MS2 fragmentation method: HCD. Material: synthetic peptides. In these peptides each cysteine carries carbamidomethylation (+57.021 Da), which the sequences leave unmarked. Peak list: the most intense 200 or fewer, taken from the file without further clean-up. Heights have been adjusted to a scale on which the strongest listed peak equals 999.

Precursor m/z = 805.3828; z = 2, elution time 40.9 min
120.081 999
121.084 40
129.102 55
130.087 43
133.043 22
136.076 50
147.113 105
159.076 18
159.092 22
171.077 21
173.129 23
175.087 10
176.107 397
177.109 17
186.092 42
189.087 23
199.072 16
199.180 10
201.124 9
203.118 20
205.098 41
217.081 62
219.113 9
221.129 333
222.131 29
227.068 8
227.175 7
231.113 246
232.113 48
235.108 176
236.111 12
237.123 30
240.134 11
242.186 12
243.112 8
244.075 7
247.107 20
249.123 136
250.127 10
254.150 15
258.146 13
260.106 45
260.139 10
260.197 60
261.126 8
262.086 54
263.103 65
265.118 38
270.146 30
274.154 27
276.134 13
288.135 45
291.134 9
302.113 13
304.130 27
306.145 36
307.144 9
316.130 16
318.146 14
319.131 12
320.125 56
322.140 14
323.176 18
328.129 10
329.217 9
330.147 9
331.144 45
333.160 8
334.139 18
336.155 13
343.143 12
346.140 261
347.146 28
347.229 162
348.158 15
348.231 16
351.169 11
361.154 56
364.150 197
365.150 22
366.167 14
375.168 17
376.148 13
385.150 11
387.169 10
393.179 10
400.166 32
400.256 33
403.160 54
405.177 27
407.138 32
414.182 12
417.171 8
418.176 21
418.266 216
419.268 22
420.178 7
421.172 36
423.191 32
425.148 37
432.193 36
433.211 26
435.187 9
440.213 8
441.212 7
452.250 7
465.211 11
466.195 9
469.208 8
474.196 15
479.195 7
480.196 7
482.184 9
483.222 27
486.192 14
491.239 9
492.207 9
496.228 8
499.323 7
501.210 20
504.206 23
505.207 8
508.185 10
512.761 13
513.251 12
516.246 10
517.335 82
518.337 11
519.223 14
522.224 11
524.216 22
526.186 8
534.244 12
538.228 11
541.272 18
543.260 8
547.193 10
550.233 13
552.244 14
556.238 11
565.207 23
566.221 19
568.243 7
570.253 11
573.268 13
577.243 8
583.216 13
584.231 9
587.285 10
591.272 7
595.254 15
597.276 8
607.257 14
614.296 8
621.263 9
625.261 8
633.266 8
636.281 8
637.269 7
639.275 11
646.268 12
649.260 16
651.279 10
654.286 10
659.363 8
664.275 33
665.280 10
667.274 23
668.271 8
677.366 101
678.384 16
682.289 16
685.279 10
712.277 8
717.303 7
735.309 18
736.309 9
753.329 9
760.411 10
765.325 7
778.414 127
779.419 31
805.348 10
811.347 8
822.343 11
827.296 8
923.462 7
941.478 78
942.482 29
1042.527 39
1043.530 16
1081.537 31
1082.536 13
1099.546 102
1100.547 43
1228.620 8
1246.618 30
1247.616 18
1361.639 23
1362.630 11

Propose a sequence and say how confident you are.
- FTDFGTYTCVASLK [99%]

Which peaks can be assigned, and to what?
{"120.081": "immonium F", "121.084": "immonium F isotope", "129.102": "y(1)-H2O+", "130.087": "y(1)-NH3+", "133.043": "immonium C(cam)", "136.076": "immonium Y", "147.113": "y(1)+", "159.076": "int. GT", "173.129": "int. SL-CO", "189.087": "int. TD-CO", "199.072": "int. TD-H2O", "201.124": "int. SL", "205.098": "int. FG", "217.081": "int. TD", "221.129": "a(2)+", "222.131": "a(2)+ isotope", "231.113": "b(2)-H2O+", "232.113": "int. CV-CO", "235.108": "int. DF-CO", "236.111": "int. DF-CO isotope", "237.123": "int. TY-CO", "240.134": "int. VAS-H2O", "242.186": "y(2)-H2O+", "244.075": "int. TC-H2O", "247.107": "int. TY-H2O", "249.123": "b(2)+", "250.127": "b(2)+ isotope", "258.146": "int. VAS", "260.106": "int. CV", "260.197": "y(2)+", "262.086": "int. TC", "263.103": "int. DF", "265.118": "int. TY", "288.135": "int. FGT-H2O", "304.130": "int. GTY-H2O", "306.145": "int. FGT", "320.125": "int. DFG", "322.140": "int. GTY", "329.217": "y(3)-H2O+", "331.144": "int. CVA", "336.155": "a(3)+", "343.143": "int. TCV-H2O", "346.140": "b(3)-H2O+", "347.146": "b(3)-H2O+ isotope", "347.229": "y(3)+", "348.158": "int. TYT-H2O", "348.231": "y(3)+ isotope", "361.154": "int. TCV", "364.150": "b(3)+", "366.167": "int. TYT", "400.256": "y(4)-H2O+", "407.138": "int. YTC-H2O", "418.176": "int. CVAS", "418.266": "y(4)+", "419.268": "y(4)+ isotope", "421.172": "int. TDFG", "425.148": "int. YTC", "432.193": "int. TCVA", "469.208": "int. FGTY", "499.323": "y(5)-H2O+", "512.761": "y(9)-H2O++", "513.251": "y(9)-NH3++", "517.335": "y(5)+", "518.337": "y(5)+ isotope", "524.216": "int. YTCV", "541.272": "y(10)-H2O++", "550.233": "b(5)-H2O+", "568.243": "b(5)+", "651.279": "b(6)-H2O+", "677.366": "y(6)+", "778.414": "y(7)+", "779.419": "y(7)+ isotope", "923.462": "y(8)-H2O+", "941.478": "y(8)+", "942.482": "y(8)+ isotope", "1042.527": "y(9)+", "1043.530": "y(9)+ isotope", "1081.537": "y(10)-H2O+", "1082.536": "y(10)-H2O+ isotope", "1099.546": "y(10)+", "1100.547": "y(10)+ isotope", "1246.618": "y(11)+", "1247.616": "y(11)+ isotope", "1361.639": "y(12)+", "1362.630": "y(12)+ isotope"}